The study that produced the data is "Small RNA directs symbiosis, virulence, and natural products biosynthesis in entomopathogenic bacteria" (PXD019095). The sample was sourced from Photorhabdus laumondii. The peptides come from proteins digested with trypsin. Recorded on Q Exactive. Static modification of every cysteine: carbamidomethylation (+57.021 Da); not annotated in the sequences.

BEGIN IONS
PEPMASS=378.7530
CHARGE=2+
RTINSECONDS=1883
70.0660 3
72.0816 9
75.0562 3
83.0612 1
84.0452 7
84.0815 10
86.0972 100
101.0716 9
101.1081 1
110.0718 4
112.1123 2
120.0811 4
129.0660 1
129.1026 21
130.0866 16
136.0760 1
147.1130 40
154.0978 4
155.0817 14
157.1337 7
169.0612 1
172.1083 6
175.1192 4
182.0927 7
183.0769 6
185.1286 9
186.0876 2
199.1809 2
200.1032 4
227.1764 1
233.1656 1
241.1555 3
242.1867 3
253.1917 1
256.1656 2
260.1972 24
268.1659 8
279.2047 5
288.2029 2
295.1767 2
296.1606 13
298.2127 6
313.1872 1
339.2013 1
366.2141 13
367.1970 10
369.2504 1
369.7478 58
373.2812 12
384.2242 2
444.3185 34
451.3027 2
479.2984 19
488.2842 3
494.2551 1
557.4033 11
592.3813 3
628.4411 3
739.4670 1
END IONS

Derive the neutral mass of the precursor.
The neutral mass is 755.491 Da, from (m/z − 1.00728) × 2.

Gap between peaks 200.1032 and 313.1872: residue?
The step is 113.0840; leucine or isoleucine (L/I) has residue mass 113.0841 and matches it.

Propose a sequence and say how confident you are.
QAIALLK (highly likely)

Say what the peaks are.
{"immonium Q-NH3": 84.0452, "immonium K-NH3": 84.0815, "immonium L/I": 86.0972, "a1": 101.0716, "immonium K": 101.1081, "y1-H2O": 129.1026, "y1-NH3": 130.0866, "y1": 147.1130, "int(AI-CO)": 157.1337, "a2": 172.1083, "b2-H2O": 182.0927, "b2-NH3": 183.0769, "int(AI)": 185.1286, "int(LL-CO)": 199.1809, "b2": 200.1032, "int(LL)": 227.1764, "y2-H2O": 242.1867, "int(AIA)": 256.1656, "y2": 260.1972, "y5 2+": 279.2047, "b3-H2O": 295.1767, "b3-NH3": 296.1606, "int(IAL)": 298.2127, "b3": 313.1872, "b4-H2O": 366.2141, "b4-NH3": 367.1970, "int(AIAL)": 369.2504, "parent-H2O 2+": 369.7478, "y3": 373.2812, "b4": 384.2242, "y4": 444.3185, "b5-H2O": 479.2984, "y5": 557.4033, "b6-H2O": 592.3813, "y6": 628.4411}

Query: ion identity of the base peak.
The ion observed at m/z 86.0972 is immonium L/I. It represents the immonium ion of leucine or isoleucine.